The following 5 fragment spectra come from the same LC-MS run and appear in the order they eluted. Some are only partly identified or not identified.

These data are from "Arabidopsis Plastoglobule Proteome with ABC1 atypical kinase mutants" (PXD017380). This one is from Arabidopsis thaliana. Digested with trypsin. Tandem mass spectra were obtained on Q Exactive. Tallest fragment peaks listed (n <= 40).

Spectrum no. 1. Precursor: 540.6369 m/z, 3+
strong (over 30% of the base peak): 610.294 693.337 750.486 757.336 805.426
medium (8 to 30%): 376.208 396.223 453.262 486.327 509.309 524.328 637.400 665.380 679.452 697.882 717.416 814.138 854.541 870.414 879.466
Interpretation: ILKPGGLALM[Oxidation]SFSNR, fairly high
Peaks accounted for: y5 = 610.294, y6 = 757.336, y7 = 870.414, b7 = 679.452, b8 = 750.486, y6-64 = 693.337, internal-PGGLA = 396.223, internal-PGGLAL = 509.309

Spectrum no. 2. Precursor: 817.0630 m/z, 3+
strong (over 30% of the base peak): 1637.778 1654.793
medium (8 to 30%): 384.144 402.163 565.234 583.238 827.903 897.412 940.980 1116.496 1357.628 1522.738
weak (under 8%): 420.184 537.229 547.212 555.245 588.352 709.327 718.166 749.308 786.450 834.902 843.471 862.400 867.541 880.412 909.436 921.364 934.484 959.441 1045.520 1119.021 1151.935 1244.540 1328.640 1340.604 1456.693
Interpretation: no confident match

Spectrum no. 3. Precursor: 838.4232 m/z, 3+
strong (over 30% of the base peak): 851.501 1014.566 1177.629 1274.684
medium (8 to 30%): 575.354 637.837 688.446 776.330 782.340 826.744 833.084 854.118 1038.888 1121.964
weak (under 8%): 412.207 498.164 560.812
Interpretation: MHQEAETIWIPELARLMSETK, low
Peaks accounted for: y10 = 1177.629, y11 = 1274.684, y11^2 = 637.837

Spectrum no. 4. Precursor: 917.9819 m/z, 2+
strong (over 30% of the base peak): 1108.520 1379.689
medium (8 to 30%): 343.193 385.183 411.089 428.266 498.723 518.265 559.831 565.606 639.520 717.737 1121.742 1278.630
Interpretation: ITAGITGLSEVQFDVER, fairly high
Peaks accounted for: y4 = 518.265, y9 = 1108.520, y11 = 1278.630, y12 = 1379.689, b4 = 343.193

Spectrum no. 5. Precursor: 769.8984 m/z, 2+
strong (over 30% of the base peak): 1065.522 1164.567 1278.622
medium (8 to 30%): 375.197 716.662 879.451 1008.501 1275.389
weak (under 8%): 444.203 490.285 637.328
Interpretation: FLNVSSNTLDFPGK, low
Peaks accounted for: y10 = 1065.522, y11 = 1164.567, y12 = 1278.622, b3 = 375.197